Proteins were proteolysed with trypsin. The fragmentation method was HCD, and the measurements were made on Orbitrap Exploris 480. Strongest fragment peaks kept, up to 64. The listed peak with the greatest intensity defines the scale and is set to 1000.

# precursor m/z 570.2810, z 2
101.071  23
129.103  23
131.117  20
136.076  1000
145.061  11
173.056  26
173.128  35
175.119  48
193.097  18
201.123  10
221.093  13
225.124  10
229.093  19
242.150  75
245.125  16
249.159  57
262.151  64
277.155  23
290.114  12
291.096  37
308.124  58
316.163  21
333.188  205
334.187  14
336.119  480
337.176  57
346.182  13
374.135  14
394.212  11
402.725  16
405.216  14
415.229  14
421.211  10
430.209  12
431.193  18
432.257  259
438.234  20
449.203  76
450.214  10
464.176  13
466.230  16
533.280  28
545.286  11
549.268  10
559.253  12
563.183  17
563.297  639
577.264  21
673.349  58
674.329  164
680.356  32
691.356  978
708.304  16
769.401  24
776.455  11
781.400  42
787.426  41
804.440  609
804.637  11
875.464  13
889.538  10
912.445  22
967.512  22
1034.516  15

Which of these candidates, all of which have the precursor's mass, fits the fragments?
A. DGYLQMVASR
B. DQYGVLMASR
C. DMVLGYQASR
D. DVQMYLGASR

Option A.

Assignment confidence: 99%
Fragment matches: 101.071 -> immonium Q, 136.076 -> immonium Y, 145.061 -> a2, 173.056 -> b2, 175.119 -> y1, 193.097 -> int(GY-28), 221.093 -> int(GY), 242.150 -> int(LQ), 245.125 -> y2-17, 249.159 -> int(YL-28), 262.151 -> y2, 277.155 -> int(YL), 308.124 -> a3, 316.163 -> y3-17, 333.188 -> y3, 336.119 -> b3, 337.176 -> y6-18(2+), 346.182 -> y6(2+), 394.212 -> y7-17(2+), 402.725 -> y7(2+), 405.216 -> int(YLQ), 415.229 -> y4-17, 421.211 -> a4, 430.209 -> int(QMVA), 431.193 -> b4-18, 432.257 -> y4, 449.203 -> b4, 545.286 -> y5-18, 549.268 -> a5, 559.253 -> b5-18, 563.297 -> y5, 577.264 -> b5, 673.349 -> y6-18, 674.329 -> y6-17, 691.356 -> y6, 708.304 -> b6, 804.440 -> y7, 967.512 -> y8